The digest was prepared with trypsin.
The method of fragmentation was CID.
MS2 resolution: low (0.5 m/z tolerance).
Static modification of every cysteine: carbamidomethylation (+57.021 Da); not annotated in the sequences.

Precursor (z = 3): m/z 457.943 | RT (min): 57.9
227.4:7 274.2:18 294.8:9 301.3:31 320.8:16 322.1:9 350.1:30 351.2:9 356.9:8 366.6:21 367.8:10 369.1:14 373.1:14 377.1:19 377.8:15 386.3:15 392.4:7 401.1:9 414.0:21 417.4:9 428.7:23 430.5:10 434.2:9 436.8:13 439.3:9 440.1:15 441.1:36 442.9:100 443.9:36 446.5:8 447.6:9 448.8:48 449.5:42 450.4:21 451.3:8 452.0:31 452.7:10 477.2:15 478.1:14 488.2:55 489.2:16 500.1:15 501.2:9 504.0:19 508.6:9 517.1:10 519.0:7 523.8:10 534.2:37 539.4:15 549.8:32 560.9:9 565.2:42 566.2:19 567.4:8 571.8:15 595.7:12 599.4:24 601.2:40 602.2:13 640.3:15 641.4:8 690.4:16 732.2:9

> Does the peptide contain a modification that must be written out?
No.

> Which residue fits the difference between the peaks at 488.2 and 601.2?
Here the gap is 113.0, a match for leucine or isoleucine (L/I) with its residue mass of 113.1.

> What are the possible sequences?
RLLGVTMLDVVR
Match probability: 0.99

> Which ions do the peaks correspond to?
442.9 -> b8^2; 488.2 -> y4; 601.2 -> y5; 549.8 -> b10^2; 301.3 -> y5^2; 452.0 -> p-H2O^3; 599.4 -> b11^2 or y11-H2O^2; 366.6 -> y6^2; 274.2 -> y2; 489.2 -> y4+i; 320.8 -> b6^2; 386.3 -> b7^2; 539.4 -> b5; 640.3 -> b6; 373.1 -> y3; 602.2 -> y5+i; 417.4 -> y7^2; 641.4 -> b6+i

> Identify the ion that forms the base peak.
m/z: 442.9 | Ion: b8^2 | Description: the first 8 residues (RLLGVTML), charge 2+